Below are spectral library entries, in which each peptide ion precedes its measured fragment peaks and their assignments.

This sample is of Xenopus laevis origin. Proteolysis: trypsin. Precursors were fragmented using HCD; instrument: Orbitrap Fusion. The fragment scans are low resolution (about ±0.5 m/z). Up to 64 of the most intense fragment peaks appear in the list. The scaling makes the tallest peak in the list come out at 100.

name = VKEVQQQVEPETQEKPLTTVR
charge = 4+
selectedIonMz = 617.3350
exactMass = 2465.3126
Peak m/z|Height|annotation
129.05|33.9|
130.11|6.6|
136.11|5.4|
175.10|7.6|y1
183.07|6.4|
185.09|5.4|
213.07|9.3|
227.11|11.1|
228.09|9.7|
229.12|6.4|
240.06|10.3|
257.11|6.7|y2-NH3
339.18|7.1|b3-H2O
341.22|5.4|
348.22|9.4|
356.88|18.9|b6++
365.24|14.2|
385.16|7.9|
411.91|6.6|
420.73|12.2|b7++
439.20|7.6|b4-NH3
456.27|14.2|b4
466.88|20.7|y12+++
468.00|13.6|
560.19|8.2|
567.16|7.1|b5-NH3
584.24|10.5|b5
585.23|8.0|
586.83|30.0|y10++
587.91|6.6|
686.30|42.1|y6
687.29|13.4|y6 isotope
691.01|10.6|y12-H2O++
699.84|100.0|y12++
700.91|37.8|
712.27|8.6|b6
713.29|9.4|
755.41|35.8|y13-H2O++
756.31|8.7|
764.48|16.7|y13++
814.12|28.0|y14++
815.11|9.4|
823.35|7.1|b7-NH3
840.35|17.3|b7
841.32|9.1|b7 isotope
869.19|7.0|
909.29|3.7|
910.40|2.5|
925.48|2.6|y8-H2O
939.51|6.2|
943.51|12.8|y8
944.39|5.4|y8 isotope
1022.25|2.9|
1023.34|2.6|
1068.42|2.7|b9
1071.57|4.3|y9
1072.52|2.2|y9 isotope
1073.50|1.9|
1151.41|1.3|
1172.58|6.2|y10
1173.56|3.1|y10 isotope
1306.50|1.1|
1398.65|5.1|y12
1399.72|1.3|y12 isotope
How sure: 99%

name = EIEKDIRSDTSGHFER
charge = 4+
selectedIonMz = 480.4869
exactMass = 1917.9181
Peak m/z|Height|annotation
129.03|53.4|
130.09|20.6|
147.05|17.1|
175.09|25.6|y1
197.04|25.9|
198.17|8.9|
215.08|30.6|a2
225.08|8.0|b2-H2O
240.10|9.4|
243.12|7.9|b2
294.42|27.1|
295.16|11.1|
304.05|16.3|y2
323.02|8.8|y5++
359.25|9.5|
366.90|16.7|y6++
373.16|9.3|
380.05|8.2|
435.64|100.0|y11+++
451.18|49.1|y3
452.37|21.9|
473.83|32.4|y12+++
476.11|31.3|prec-H2O++++
516.42|13.7|
553.70|28.9|
558.29|14.6|
559.50|17.4|
572.97|19.6|
597.24|21.7|b5-H2O or y15+++
628.15|13.6|y5-NH3
629.22|8.2|
635.33|10.4|
645.11|14.2|y5
646.14|9.0|
652.89|18.4|y11++
703.18|9.6|
710.27|16.7|y12++ or b6-H2O
711.21|9.5|
717.29|10.9|
773.89|9.0|
774.78|7.8|
802.26|5.6|
803.14|8.9|
804.39|9.4|
832.38|9.7|
833.23|6.3|
844.32|3.9|
921.51|1.5|
930.18|1.2|
969.59|1.6|
971.19|1.7|
982.40|1.3|
997.36|1.7|
1016.68|1.3|
1029.35|2.0|
1036.20|3.0|
1071.31|3.5|
1090.35|1.8|
1091.16|1.9|
1106.31|1.0|
1264.71|1.1|
How sure: 99%

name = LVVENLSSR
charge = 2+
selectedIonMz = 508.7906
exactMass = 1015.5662
Peak m/z|Height|annotation
129.11|18.0|
131.05|13.6|
159.08|13.5|
175.13|15.3|y1
185.16|85.3|a2
186.14|15.9|
201.14|12.6|
213.15|48.6|b2
214.21|10.4|
229.11|9.7|
288.19|5.9|
299.15|6.9|
312.21|5.4|b3
315.10|6.8|
328.07|3.9|
333.16|19.8|
343.12|6.5|
349.19|12.2|y3
428.25|5.9|
432.20|11.6|
462.24|9.6|y4
473.25|5.7|
481.20|7.1|
491.12|5.9|
545.18|7.2|
576.25|31.1|y5
577.26|14.6|y5 isotope
616.35|6.6|
618.31|4.1|
675.34|12.5|
676.27|5.0|
687.35|5.0|y6-H2O
688.32|5.2|y6-NH3
705.32|43.0|y6
706.35|20.7|y6 isotope
730.34|14.5|
774.40|7.4|
775.49|5.9|
787.42|5.1|y7-NH3
804.38|100.0|y7
805.35|58.9|y7 isotope
806.35|4.3|
831.33|5.1|
841.45|2.2|
859.45|8.9|
902.53|3.3|
903.44|12.4|y8
904.42|7.2|y8 isotope
946.46|2.6|
952.40|1.6|
957.53|1.3|
How sure: 99%